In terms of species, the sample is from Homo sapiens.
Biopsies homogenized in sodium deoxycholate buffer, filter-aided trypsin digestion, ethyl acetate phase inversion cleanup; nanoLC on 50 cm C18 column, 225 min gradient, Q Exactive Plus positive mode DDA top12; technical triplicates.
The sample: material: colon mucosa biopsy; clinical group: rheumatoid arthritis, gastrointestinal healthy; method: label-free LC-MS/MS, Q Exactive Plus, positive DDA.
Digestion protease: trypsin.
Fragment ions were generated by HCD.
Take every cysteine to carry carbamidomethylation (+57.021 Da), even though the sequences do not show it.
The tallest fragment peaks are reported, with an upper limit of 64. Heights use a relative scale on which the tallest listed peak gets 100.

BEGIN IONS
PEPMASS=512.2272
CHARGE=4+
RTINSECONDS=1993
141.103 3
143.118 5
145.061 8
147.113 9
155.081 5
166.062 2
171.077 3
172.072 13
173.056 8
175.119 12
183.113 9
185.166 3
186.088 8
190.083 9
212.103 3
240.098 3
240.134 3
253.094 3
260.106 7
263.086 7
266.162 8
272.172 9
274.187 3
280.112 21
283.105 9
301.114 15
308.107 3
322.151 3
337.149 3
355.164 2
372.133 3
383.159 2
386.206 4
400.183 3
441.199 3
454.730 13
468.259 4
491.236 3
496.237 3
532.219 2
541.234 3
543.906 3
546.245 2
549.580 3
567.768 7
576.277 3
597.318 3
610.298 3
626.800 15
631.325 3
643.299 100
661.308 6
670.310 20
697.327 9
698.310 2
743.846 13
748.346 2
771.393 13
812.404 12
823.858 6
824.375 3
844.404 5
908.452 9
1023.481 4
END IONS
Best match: N(+0.98)GQVCFSTQDHKPCNPR
Est. probability: 85%
Close rivals: NGQ(+0.98)VCFSTQDHKPCNPR - 15%
Same sequence; the site is what is uncertain.
Mods: deamidation on N1; Chemical formula: C83H128N28O29S2; Calculated monoisotopic mass: 2044.8843 Da; Precursor mass error: -2.3 ppm; Intensity explained: 68%; From protein: Protein phosphatase 1B (PPM1B, O75688); Location: 159-175; Order taken from the database: N1-G2, C14-N15
Fragment ions, assuming the first: a(2) at 145.061 | b(2) at 173.056 | y(1) at 175.119 | internal GQ at 186.088 | internal NP at 212.103 | internal DH at 253.094 | internal VC at 260.106 | internal HK at 266.162 | y(2) at 272.172 | internal CF-CO at 280.112 | b(3)-H2O at 283.105 | b(3) at 301.114 | internal CF at 308.107 | y(5)(2+) at 322.151 | internal PCN at 372.133 | b(4)-NH3 at 383.159 | b(4) at 400.183 | y(7)(2+) at 454.730 | y(12)(3+) at 496.237 | y(4) at 546.245 | y(13)(3+) at 549.580 | y(9)(2+) at 576.277 | y(10)(2+) at 626.800 | y(5) at 643.299 | y(11)-H2O(2+) at 661.308 | y(11)(2+) at 670.310 | y(12)(2+) at 743.846 | y(6) at 771.393 | y(13)(2+) at 823.858 | y(7) at 908.452 | y(8) at 1023.481